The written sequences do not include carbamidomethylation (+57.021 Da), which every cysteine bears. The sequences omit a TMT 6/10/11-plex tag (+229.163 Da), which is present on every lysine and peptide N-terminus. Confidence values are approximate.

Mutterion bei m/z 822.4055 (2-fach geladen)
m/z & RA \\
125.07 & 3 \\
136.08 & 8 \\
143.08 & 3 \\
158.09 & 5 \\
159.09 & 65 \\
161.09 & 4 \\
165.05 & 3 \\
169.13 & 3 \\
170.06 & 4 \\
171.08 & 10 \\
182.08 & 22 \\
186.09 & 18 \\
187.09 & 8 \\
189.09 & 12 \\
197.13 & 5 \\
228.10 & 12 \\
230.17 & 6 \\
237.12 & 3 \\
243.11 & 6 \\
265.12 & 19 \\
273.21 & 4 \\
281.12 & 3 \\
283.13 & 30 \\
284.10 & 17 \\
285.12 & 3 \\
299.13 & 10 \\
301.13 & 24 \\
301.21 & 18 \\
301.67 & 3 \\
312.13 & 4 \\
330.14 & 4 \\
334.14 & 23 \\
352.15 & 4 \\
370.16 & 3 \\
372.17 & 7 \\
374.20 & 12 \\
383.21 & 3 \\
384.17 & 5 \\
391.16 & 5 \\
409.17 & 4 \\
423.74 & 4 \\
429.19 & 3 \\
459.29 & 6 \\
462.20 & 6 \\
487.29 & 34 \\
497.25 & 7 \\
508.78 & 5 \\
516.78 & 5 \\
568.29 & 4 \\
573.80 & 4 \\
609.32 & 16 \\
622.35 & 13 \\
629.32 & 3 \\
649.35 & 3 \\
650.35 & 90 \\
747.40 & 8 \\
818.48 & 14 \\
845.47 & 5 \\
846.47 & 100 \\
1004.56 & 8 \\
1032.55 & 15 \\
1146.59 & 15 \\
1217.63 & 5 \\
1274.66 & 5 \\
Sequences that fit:
#1 AWYPVWNAGSTY	very strong, 99%
PTMs: only the fixed ones; Theoretical neutral mass: 1642.7983 Da; Share of listed intensity explained: 78%; Bond coverage: 11 of 11; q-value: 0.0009; Precursor neutral mass: 1642.796 Da; Order not fixed by the main ion series: none
Identified fragments:
* 136.08 = immonium Y
* 158.09 = int. NA-CO
* 159.09 = immonium W
* 161.09 = int. ST-CO
* 169.13 = int. PV-CO
* 171.08 = int. ST-H2O
* 182.08 = y1
* 186.09 = int. NA
* 189.09 = int. ST
* 197.13 = int. PV
* 230.17 = tag ion
* 243.11 = int. NAG
* 265.12 = y2-H2O
* 273.21 = a1
* 283.13 = y2
* 301.13 = int. WN
* 301.21 = b1
* 330.14 = int. NAGS
* 352.15 = y3-H2O
* 370.16 = y3
* 372.17 = int. WNA
* 383.21 = int. PVW
* 409.17 = y4-H2O
* 429.19 = int. WNAG
* 459.29 = a2
* 487.29 = b2
* 497.25 = int. PVWN
* 568.29 = int. PVWNA
* 622.35 = a3
* 650.35 = b3
* 747.40 = b4
* 818.48 = a5
* 846.47 = b5
* 1004.56 = a6
* 1032.55 = b6
* 1146.59 = b7
* 1217.63 = b8
* 1274.66 = b9

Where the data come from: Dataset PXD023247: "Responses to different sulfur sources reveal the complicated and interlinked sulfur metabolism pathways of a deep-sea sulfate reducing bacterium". This one is from Oceanidesulfovibrio marinus. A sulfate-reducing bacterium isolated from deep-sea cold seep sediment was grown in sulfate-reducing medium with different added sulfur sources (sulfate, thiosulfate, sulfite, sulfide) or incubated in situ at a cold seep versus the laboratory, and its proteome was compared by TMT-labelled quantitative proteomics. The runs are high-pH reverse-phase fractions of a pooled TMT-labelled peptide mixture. Sample conditions: run type: fraction series; strain: CS1; material: cells. Enzyme used for proteolysis: trypsin. Acquisition details: instrument Q Exactive Plus, fragmentation HCD.